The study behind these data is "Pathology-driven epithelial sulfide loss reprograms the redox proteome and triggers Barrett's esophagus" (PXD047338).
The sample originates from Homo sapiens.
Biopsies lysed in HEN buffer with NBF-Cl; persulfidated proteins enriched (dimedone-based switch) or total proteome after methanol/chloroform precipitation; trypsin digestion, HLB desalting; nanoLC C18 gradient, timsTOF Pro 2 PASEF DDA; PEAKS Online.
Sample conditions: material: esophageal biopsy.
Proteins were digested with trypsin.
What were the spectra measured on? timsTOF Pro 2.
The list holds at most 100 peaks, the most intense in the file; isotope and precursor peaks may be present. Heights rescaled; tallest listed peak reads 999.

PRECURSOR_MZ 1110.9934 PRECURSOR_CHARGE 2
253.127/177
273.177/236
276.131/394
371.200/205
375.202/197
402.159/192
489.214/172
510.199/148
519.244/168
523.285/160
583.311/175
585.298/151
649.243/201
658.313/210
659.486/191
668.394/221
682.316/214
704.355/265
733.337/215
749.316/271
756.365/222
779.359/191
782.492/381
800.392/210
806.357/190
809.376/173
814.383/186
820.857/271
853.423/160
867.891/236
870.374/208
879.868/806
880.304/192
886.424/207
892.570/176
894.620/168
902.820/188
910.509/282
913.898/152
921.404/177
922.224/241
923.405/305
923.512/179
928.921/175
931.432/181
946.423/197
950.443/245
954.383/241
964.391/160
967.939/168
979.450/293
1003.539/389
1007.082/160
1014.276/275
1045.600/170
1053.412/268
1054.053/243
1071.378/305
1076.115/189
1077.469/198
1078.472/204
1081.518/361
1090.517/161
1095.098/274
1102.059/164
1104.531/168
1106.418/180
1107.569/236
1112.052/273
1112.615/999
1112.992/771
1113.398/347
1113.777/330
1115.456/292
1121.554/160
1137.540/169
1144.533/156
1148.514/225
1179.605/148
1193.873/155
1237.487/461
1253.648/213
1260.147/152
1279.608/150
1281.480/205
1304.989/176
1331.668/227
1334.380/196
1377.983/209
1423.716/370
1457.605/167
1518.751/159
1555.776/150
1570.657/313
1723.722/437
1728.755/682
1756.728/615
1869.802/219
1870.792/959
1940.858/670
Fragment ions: 1144.53 (y9), 276.13 (b2), 375.20 (b3), 704.36 (b6), 1077.47 (b9), 1570.66 (b13), 1756.73 (b14), 1869.80 (b15), 1940.86 (b16), 1728.76 (y14-NH3), 1078.47 (b9 isotope)
ID: FQVTDLDEEYTDNWLAVY (0.45) / other (0.55)